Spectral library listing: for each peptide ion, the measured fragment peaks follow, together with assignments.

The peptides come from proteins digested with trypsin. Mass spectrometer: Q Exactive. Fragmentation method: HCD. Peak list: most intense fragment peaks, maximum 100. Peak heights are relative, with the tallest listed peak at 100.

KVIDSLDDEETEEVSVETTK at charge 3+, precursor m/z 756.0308
m/z: 120.081 Int.: 10
m/z: 127.039 Int.: 17
m/z: 129.102 Int.: 100 y1-H2O
m/z: 129.113 Int.: 4
m/z: 130.050 Int.: 7
m/z: 130.086 Int.: 16 y1-NH3
m/z: 136.075 Int.: 23
m/z: 145.049 Int.: 9
m/z: 147.113 Int.: 18 y1
m/z: 157.049 Int.: 4
m/z: 159.113 Int.: 12 int(VS-CO)
m/z: 167.081 Int.: 7
m/z: 168.065 Int.: 7
m/z: 169.049 Int.: 8
m/z: 169.096 Int.: 4 int(VS-H2O)
m/z: 173.128 Int.: 11 int(SL-CO)
m/z: 175.119 Int.: 9
m/z: 183.113 Int.: 9 int(SL-H2O)
m/z: 183.149 Int.: 9
m/z: 185.091 Int.: 13 int(TT-H2O)
m/z: 185.129 Int.: 8
m/z: 187.060 Int.: 9
m/z: 187.107 Int.: 15 int(VS)
m/z: 187.144 Int.: 10
m/z: 195.075 Int.: 13
m/z: 195.112 Int.: 10
m/z: 197.165 Int.: 9
m/z: 201.123 Int.: 19 int(SL)
m/z: 203.067 Int.: 4 int(DS)
m/z: 203.103 Int.: 19 int(TT)
m/z: 205.070 Int.: 4
m/z: 210.160 Int.: 3 b2-H2O
m/z: 213.087 Int.: 24 int(ET-H2O)
m/z: 213.161 Int.: 6 int(VI)
m/z: 217.081 Int.: 4 int(DE-CO)
m/z: 218.773 Int.: 12
m/z: 226.119 Int.: 7
m/z: 228.171 Int.: 8 b2
m/z: 229.118 Int.: 14 int(ID)
m/z: 230.150 Int.: 8 y2-H2O
m/z: 231.061 Int.: 7 int(DD)
m/z: 231.097 Int.: 34 int(ET)
m/z: 240.135 Int.: 4
m/z: 241.080 Int.: 23 int(EE-H2O)
m/z: 245.076 Int.: 15 int(DE)
m/z: 248.160 Int.: 27 y2
m/z: 259.092 Int.: 20 int(EE)
m/z: 268.165 Int.: 4
m/z: 296.126 Int.: 4
m/z: 298.139 Int.: 16 int(IDS-H2O)
m/z: 313.257 Int.: 4 a3
m/z: 316.150 Int.: 16 int(IDS)
m/z: 323.244 Int.: 8 b3-H2O
m/z: 324.119 Int.: 9
m/z: 341.253 Int.: 17 b3
m/z: 342.131 Int.: 15 int(EET-H2O)
m/z: 349.208 Int.: 48 y3
m/z: 360.143 Int.: 12 int(EET)
m/z: 374.119 Int.: 8 int(DEE)
m/z: 397.210 Int.: 4
m/z: 399.186 Int.: 4
m/z: 415.213 Int.: 8
m/z: 417.197 Int.: 4 int(SVET)
m/z: 427.181 Int.: 4
m/z: 431.174 Int.: 7 int(DSLD)
m/z: 442.224 Int.: 6
m/z: 456.280 Int.: 19 b4
m/z: 460.241 Int.: 19 y4-H2O
m/z: 478.249 Int.: 35 y4
m/z: 489.146 Int.: 4 int(DDEE)
m/z: 525.301 Int.: 4 b5-H2O
m/z: 527.279 Int.: 4
m/z: 543.316 Int.: 4 b5
m/z: 577.319 Int.: 27 y5
m/z: 638.387 Int.: 4 b6-H2O
m/z: 646.343 Int.: 4 y6-H2O
m/z: 653.397 Int.: 8
m/z: 656.402 Int.: 15 b6
m/z: 664.351 Int.: 87 y6
m/z: 710.455 Int.: 4
m/z: 711.442 Int.: 12
m/z: 728.464 Int.: 9
m/z: 737.426 Int.: 9
m/z: 738.454 Int.: 32
m/z: 739.448 Int.: 13
m/z: 747.459 Int.: 4
m/z: 763.418 Int.: 53 y7
m/z: 771.424 Int.: 15 b7
m/z: 874.445 Int.: 10 y8-H2O
m/z: 886.449 Int.: 24 b8
m/z: 892.461 Int.: 29 y8
m/z: 987.499 Int.: 4 a9
m/z: 1015.485 Int.: 23 b9
m/z: 1016.506 Int.: 4
m/z: 1021.510 Int.: 16 y9
m/z: 1122.551 Int.: 12 y10
m/z: 1126.527 Int.: 4 b10-H2O
m/z: 1144.542 Int.: 14 b10
m/z: 1227.574 Int.: 8 b11-H2O
m/z: 1245.571 Int.: 4 b11
ID confidence: 99%

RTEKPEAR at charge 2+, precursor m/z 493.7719
m/z: 129.102 Int.: 15
m/z: 157.108 Int.: 12 y1-H2O
m/z: 158.092 Int.: 9 y1-NH3
m/z: 175.119 Int.: 43 y1
m/z: 186.123 Int.: 3
m/z: 199.107 Int.: 3 int(PE-CO)
m/z: 213.134 Int.: 5
m/z: 217.146 Int.: 26
m/z: 223.155 Int.: 3
m/z: 227.102 Int.: 4 int(PE)
m/z: 229.129 Int.: 4 y2-NH3
m/z: 241.128 Int.: 3 b2-NH3
m/z: 246.156 Int.: 100 y2
m/z: 251.149 Int.: 3
m/z: 387.197 Int.: 13 b3
m/z: 402.781 Int.: 3
m/z: 444.784 Int.: 3
m/z: 472.252 Int.: 15 y4
m/z: 485.261 Int.: 14 p-NH3^2+
m/z: 498.266 Int.: 4 b4-NH3
m/z: 515.291 Int.: 7 b4
m/z: 600.347 Int.: 13 y5
m/z: 713.389 Int.: 15 a6
m/z: 724.362 Int.: 8 b6-NH3
m/z: 729.384 Int.: 4 y6
m/z: 741.391 Int.: 31 b6
m/z: 784.422 Int.: 7
m/z: 812.427 Int.: 5 b7
m/z: 830.429 Int.: 18 y7
m/z: 831.444 Int.: 3
m/z: 927.489 Int.: 3
ID confidence: 99%